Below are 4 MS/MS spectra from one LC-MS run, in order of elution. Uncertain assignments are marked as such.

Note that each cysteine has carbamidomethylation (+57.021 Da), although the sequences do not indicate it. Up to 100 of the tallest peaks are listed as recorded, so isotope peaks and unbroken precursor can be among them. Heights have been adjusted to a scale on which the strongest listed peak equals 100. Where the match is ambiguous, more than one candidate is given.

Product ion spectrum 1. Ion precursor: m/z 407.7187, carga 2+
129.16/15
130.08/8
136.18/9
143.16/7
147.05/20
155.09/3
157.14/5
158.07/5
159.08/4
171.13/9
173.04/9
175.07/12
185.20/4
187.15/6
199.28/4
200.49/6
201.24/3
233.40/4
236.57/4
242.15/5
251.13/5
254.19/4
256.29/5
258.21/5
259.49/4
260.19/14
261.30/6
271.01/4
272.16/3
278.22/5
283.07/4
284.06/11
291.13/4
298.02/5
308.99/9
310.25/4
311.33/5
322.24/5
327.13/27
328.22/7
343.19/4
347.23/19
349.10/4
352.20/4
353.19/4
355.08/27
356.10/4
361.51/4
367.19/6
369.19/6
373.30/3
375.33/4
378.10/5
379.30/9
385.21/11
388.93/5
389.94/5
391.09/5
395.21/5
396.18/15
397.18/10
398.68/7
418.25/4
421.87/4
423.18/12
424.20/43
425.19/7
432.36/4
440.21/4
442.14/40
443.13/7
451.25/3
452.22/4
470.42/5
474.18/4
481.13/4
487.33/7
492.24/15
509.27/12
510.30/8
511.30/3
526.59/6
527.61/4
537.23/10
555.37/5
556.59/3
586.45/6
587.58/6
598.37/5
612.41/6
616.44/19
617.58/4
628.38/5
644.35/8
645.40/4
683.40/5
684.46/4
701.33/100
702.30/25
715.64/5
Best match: no peptide assigned

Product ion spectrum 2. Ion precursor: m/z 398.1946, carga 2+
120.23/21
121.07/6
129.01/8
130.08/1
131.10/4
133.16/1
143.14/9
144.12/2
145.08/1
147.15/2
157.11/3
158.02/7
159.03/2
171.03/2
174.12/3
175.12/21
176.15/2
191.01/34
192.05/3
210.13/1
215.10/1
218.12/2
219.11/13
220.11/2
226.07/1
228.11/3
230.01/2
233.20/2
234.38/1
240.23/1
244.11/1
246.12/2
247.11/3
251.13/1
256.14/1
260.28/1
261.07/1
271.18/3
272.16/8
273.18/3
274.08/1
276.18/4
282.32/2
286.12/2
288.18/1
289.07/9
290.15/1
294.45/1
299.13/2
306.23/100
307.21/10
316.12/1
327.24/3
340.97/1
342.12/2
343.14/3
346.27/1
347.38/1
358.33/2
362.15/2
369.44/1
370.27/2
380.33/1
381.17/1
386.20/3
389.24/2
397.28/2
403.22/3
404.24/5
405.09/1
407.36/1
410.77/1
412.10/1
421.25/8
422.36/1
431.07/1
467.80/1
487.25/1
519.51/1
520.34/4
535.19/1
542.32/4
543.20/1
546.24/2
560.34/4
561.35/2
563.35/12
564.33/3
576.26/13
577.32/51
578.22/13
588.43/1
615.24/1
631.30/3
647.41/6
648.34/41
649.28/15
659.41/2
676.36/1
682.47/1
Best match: FAGVDMR (prob. 90%)
Fragment annotation:
y1-H2O 157.11
y1 175.12
a2 191.01
b2 219.11
b3 276.18
y5(2+) or y2-NH3 289.07
y2 306.23
y3-H2O 403.22
y3-NH3 404.24
y3-NH3 13C 405.09
y3 421.25
y3 13C 422.36
y4 520.34
y5-NH3 560.34
y5-NH3 13C 561.35
y5 577.32
y5 13C 578.22
y6-NH3 631.30
y6 648.34
y6 13C 649.28

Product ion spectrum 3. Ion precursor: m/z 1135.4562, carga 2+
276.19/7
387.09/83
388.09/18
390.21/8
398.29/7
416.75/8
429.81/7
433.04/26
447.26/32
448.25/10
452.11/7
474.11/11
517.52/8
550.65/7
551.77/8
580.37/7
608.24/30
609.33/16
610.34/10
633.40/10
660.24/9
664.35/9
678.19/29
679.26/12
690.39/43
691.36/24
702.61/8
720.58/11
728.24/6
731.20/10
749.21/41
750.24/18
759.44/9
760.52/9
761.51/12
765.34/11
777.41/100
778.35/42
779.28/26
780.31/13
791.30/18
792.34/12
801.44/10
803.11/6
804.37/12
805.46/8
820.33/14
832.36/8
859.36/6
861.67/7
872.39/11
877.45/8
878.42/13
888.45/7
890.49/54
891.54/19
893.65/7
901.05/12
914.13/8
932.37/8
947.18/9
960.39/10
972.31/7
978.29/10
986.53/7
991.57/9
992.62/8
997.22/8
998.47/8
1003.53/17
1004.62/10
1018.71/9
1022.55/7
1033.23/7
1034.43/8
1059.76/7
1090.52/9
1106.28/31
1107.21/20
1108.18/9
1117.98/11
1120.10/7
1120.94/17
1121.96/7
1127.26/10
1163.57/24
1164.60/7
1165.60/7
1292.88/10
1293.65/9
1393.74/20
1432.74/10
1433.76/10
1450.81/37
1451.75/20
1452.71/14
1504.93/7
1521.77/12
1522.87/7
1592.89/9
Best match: unassigned

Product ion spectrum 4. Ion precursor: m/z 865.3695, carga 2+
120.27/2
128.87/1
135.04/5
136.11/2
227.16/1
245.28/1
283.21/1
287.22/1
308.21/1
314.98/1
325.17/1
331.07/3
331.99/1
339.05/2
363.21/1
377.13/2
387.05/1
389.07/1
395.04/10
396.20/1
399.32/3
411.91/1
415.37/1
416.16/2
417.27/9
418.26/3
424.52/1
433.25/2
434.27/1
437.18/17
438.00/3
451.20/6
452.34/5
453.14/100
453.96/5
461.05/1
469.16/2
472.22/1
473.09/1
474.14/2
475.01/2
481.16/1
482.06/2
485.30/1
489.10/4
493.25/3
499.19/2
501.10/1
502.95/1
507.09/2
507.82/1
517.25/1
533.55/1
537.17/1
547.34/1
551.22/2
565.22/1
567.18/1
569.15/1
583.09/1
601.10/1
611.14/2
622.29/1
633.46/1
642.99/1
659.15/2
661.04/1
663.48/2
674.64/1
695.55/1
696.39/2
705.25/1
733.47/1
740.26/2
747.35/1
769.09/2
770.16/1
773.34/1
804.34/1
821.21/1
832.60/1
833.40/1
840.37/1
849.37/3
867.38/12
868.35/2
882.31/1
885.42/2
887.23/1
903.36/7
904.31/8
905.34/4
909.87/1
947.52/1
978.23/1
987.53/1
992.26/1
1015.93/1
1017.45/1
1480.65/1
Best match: none found

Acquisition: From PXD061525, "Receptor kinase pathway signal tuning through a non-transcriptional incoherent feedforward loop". The sample originates from Arabidopsis thaliana. The study asks how CLE45 peptide signalling through the receptor kinase BAM3 regulates its downstream effector MAKR5 in Arabidopsis vascular development. MAKR5-GFP was immunoprecipitated from wild-type or bam3-2 backgrounds after mock or CLE45 treatment in three experiments (roots, seedlings, VISUAL-assay cotyledons). Interactors and MAKR5 phosphorylation were analysed by LC-MS/MS. The sample: treatment: CLE45 peptide; material: roots; dose: 20 nM; time: 3 h treatment; extract: anti-GFP immunoprecipitate, gel lane 15-250 kDa. Enzyme: trypsin. Instrument = Orbitrap Fusion. MS2 resolution: low (0.5 m/z tolerance).